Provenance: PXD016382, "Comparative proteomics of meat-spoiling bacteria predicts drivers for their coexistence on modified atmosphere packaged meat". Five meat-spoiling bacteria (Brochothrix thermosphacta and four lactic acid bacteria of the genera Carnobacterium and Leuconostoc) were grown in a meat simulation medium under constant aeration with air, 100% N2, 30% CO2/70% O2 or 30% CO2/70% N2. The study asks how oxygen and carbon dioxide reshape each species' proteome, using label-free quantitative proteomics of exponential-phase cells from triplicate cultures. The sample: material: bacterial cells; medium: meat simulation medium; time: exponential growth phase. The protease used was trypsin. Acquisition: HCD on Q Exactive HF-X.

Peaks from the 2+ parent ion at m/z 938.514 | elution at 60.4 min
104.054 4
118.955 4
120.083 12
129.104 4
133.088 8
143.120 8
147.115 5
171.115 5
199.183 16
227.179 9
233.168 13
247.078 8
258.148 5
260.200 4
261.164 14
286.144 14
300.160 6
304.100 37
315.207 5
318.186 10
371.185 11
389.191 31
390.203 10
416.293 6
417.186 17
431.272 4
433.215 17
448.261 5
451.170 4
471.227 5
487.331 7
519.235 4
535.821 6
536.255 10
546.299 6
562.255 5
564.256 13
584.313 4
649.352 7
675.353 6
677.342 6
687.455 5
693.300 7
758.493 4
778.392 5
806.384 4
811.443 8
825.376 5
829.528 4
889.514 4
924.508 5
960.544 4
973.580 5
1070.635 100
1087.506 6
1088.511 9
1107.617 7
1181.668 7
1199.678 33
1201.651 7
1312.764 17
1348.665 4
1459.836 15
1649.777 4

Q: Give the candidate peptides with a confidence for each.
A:
1) MDGIFIEPGSAASLAGVIK: 99%

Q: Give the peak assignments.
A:
- y1, 147.115
- y2, 260.200
- y4, 416.293
- y5, 487.331
- y7, 687.455
- y8, 758.493
- y9, 829.528
- y11, 973.580
- y12, 1070.635
- y12 2+, 535.821
- y13, 1199.678
- y14, 1312.764
- y15, 1459.836
- b2, 247.078
- b3, 304.100
- b4, 417.186
- b5, 564.256
- b6, 677.342
- b7, 806.384
- y1-H2O, 129.104
- y13-H2O, 1181.668
- a4, 389.191
- a6, 649.352
- a7, 778.392
- internal-GI-CO, 143.120
- internal-GI, 171.115
- internal-IF-CO, 233.168
- internal-IF, 261.164
- internal-DGI, 286.144
- internal-GIF, 318.186
- internal-GIFI, 431.272
- internal-DGIF, 433.215
- internal-PGSAAS, 471.227
- M immonium, 104.054
- F immonium, 120.083

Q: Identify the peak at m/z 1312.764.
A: Ion y14 is the peak at m/z 1312.764: the last 14 residues (IEPGSAASLAGVIK), charge 1+.

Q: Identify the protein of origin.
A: Threonine synthase (thrC, A0A1D2LFQ4, Brochothrix thermosphacta), residues 278 to 296.

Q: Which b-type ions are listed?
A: b2, b3, b4, b5, b6 and b7.

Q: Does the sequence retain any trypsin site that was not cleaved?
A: None were missed.